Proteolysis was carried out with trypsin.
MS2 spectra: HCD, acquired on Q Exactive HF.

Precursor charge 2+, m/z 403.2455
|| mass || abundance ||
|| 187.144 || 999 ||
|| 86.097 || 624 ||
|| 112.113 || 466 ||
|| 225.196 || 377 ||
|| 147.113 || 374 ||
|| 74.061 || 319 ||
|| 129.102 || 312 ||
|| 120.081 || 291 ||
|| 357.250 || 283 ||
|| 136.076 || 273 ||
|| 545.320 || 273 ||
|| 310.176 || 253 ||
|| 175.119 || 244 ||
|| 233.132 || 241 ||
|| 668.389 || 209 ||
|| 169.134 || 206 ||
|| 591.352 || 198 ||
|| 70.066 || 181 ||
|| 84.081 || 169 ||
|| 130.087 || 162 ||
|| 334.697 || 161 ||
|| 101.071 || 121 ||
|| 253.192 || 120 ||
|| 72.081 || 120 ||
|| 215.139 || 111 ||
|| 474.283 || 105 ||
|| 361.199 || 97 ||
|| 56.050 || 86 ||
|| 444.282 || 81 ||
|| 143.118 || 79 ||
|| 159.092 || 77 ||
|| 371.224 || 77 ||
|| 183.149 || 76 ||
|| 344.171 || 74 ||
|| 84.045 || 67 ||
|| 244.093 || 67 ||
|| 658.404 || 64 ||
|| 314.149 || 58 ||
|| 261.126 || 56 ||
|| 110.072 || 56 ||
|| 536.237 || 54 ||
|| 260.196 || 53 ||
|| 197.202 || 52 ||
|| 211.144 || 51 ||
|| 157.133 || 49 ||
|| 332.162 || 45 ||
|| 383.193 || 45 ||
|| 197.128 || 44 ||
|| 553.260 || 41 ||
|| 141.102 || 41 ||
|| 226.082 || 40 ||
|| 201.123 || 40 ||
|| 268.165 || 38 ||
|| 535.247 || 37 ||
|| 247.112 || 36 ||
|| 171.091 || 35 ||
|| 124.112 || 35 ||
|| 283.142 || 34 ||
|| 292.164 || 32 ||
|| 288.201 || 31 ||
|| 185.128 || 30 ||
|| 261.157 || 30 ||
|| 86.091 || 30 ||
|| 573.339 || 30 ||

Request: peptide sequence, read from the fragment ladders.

Charge 2+ and m/z 403.2455 put the neutral mass of the precursor at 804.476 Da.

y ladder, read from the C-terminal end, beginning with water plus a proton (19.018):
y1 147.113: +128.095 = K
y2 260.196: +113.083 = L/I
y3 357.250: +97.054 = P
y4 444.282: +87.032 = S
y5 591.352: +147.070 = F
Final y -> MH+: 214.13 = a gap that fits L/I + T (order open)

So far the sequence reads (214.13 Da)FSPLK, with masses in place of the unread parts. Read L as L or I.

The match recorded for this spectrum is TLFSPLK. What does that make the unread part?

214.13: TL, 214.132 by calculation
Total: 804.475 Da calculated, 804.476 Da from the precursor.

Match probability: 0.99
Fragment assignments:
ion	m/z
immonium P	70.07
a1	74.06
immonium K-17	84.08
immonium L/I	86.10
immonium F	120.08
y1-18	129.10
y1-17	130.09
y1	147.11
int. PL-28	183.15
a2	187.14
b2-18	197.13
int. PL	211.14
b2	215.14
y2	260.20
int. FSP-18	314.15
int. FSP	332.16
y3	357.25
y4	444.28
y5-18	573.34
y5	591.35